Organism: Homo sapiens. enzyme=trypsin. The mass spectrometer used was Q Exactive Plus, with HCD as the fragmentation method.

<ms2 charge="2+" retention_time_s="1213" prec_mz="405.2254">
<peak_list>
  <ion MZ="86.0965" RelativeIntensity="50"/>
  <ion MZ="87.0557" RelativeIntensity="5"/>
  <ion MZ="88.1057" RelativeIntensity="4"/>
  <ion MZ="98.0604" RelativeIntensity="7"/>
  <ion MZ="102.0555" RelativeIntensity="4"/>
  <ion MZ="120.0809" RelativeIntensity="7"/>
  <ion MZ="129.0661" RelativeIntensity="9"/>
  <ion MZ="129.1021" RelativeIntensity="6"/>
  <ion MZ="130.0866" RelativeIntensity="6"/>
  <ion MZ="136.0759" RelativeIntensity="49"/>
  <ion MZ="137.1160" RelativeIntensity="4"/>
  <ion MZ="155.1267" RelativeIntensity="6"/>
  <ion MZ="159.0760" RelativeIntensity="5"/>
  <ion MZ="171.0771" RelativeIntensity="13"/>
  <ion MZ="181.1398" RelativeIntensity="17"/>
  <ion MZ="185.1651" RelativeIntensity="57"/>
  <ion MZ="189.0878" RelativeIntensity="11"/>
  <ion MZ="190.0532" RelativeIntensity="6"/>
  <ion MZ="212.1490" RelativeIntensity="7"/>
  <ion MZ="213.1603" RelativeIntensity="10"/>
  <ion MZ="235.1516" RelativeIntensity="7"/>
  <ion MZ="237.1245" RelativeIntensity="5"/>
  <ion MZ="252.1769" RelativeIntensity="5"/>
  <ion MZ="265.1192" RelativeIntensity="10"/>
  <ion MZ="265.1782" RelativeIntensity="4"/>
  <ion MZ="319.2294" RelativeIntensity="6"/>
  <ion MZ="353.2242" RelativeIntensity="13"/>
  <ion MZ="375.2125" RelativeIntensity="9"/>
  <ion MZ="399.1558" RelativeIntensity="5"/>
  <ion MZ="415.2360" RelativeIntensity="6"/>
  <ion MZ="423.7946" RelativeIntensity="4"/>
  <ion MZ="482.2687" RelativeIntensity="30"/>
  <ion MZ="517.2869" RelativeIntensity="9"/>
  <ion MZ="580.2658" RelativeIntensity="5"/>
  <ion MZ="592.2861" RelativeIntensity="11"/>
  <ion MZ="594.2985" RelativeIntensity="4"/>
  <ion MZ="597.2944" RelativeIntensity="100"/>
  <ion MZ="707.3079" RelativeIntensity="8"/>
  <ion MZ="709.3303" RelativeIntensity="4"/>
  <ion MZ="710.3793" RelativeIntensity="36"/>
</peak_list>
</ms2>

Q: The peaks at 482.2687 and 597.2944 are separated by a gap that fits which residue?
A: Taking the difference yields 115.0257, in agreement with aspartate (D), residue mass 115.0269.

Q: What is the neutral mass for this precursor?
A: 808.436 Da, from (m/z − 1.00728) × 2.

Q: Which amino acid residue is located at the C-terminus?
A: R, arginine.

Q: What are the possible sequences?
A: VLDETAR(+6.02) (confidence 0.99)

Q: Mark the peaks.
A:
m/z 86.0965: immonium L/I
m/z 102.0555: immonium E
m/z 181.1398: y1
m/z 185.1651: a2
m/z 213.1603: b2
m/z 235.1516: y2-NH3
m/z 252.1769: y2
m/z 353.2242: y3
m/z 482.2687: y4
m/z 580.2658: y5-NH3
m/z 597.2944: y5
m/z 710.3793: y6

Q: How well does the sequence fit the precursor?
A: Calc. m/z 405.2266, error -2.9 ppm.

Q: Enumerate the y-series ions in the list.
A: y1, y2, y3, y4, y5 and y6.

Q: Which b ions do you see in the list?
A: b2.

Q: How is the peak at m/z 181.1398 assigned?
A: The peak at m/z 181.1398 comes from y1, that is, the last residue (R), charge 1+.